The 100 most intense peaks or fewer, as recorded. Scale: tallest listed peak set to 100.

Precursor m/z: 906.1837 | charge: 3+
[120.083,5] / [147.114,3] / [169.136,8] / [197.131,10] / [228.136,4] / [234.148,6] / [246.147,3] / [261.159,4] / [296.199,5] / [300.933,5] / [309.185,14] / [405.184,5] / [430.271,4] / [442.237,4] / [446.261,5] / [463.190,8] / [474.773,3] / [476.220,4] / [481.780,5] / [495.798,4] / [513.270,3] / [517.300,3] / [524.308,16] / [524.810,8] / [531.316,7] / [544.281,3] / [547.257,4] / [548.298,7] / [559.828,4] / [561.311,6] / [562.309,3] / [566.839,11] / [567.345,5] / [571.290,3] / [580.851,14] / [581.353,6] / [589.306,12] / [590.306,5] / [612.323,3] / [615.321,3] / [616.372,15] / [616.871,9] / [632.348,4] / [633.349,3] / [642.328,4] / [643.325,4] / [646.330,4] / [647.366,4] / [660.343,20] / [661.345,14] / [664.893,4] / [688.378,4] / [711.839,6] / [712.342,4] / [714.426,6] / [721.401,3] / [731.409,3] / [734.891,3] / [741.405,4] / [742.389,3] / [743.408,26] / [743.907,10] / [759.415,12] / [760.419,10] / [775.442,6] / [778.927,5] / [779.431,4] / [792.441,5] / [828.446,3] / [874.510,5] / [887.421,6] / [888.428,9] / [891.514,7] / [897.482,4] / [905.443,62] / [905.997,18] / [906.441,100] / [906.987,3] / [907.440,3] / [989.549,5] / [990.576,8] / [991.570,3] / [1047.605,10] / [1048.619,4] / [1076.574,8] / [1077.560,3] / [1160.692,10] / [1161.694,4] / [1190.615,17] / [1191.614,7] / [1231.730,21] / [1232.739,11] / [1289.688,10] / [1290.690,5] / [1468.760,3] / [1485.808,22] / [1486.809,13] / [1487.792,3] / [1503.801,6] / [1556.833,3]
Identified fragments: y1 at 147.11, y2 at 234.15, y7 at 775.44, y8 at 874.51, y10 at 1076.57, y11 at 1190.62, y12 at 1289.69, y14 at 1485.81, y14 2+ at 743.41, y15 at 1556.83, y15 2+ at 778.93, b6 at 721.40, b7 at 792.44, b8 at 891.51, b8 2+ at 446.26, b9 at 990.58, b9 2+ at 495.80, b10 at 1047.61, b10 2+ at 524.31, b11 at 1160.69, b11 2+ at 580.85, b12 at 1231.73, b12 2+ at 616.37, b13 2+ at 664.89, b14 2+ at 714.43, y14-NH3 at 1468.76, y14-NH3 2+ at 734.89, y20-H2O 2+ at 989.55, int. PV-CO at 169.14, int. PV at 197.13, int. QV at 228.14, int. PVV at 296.20, int. DVQV at 442.24, b10 2+ isotope at 524.81, b11 2+ isotope at 581.35, b12 2+ isotope at 616.87, y14 2+ isotope at 743.91, y15 2+ isotope at 779.43, b11 isotope at 1161.69, y11 isotope at 1191.61, b12 isotope at 1232.74, y12 isotope at 1290.69, y14 isotope at 1486.81
Leading candidate: LKDHQVAVVGIAPVVNSDVQVSNISK
Est. probability: 99%
Modifications: none | Chemical formula: C119H202N34O38 | Error: +13.7 ppm | Bonds covered: 15 of 25 | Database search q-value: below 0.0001 | Measured neutral mass: 2715.529 Da | Residues whose order the peaks leave open: L1-V6, S17-D18, Q20-I24

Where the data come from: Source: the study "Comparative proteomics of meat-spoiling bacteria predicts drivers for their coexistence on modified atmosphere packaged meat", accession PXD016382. Sample conditions: material: bacterial cells; medium: meat simulation medium; time: exponential growth phase. Digestion of the proteins employed trypsin. Spectra were acquired by HCD fragmentation; the instrument was Q Exactive HF-X.